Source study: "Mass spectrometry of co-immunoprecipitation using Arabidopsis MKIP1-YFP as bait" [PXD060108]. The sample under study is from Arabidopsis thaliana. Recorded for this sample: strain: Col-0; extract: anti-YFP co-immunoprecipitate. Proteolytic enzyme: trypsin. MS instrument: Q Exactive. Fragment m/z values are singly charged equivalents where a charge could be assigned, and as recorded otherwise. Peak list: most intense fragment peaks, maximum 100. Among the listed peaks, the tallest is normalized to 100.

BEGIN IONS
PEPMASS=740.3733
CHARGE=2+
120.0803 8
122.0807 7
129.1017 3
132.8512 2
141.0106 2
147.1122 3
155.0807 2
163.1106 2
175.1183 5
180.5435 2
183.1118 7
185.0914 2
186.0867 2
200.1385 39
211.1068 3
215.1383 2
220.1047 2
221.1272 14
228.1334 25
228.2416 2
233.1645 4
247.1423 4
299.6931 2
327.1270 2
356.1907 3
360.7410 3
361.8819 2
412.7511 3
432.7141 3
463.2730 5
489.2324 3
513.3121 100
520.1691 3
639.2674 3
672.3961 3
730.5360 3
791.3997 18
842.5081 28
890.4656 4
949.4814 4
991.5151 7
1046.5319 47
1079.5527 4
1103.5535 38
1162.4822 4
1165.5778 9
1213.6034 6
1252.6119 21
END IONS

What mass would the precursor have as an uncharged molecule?
1478.732 Da, where the mass equals 2 times (m/z − 1.00728).

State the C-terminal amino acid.
R (arginine).

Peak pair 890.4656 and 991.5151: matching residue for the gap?
Difference 101.0495, in line with threonine (T) (residue mass 101.0477).

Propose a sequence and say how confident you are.
1. NLSSSTVYDPGLAR | 99%

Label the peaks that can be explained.
y5 513.31, a2 200.14, b2 228.13, y12 1252.61, y7 791.40, y11 1165.58, y9 991.52, y1 175.12, y8 890.47, b2-NH3 211.11, b5 489.23, PG internal 155.08

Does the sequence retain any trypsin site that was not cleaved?
No.

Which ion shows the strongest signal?
The ion y5 accounts for m/z 513.3121: the last 5 residues (PGLAR), charge 1+.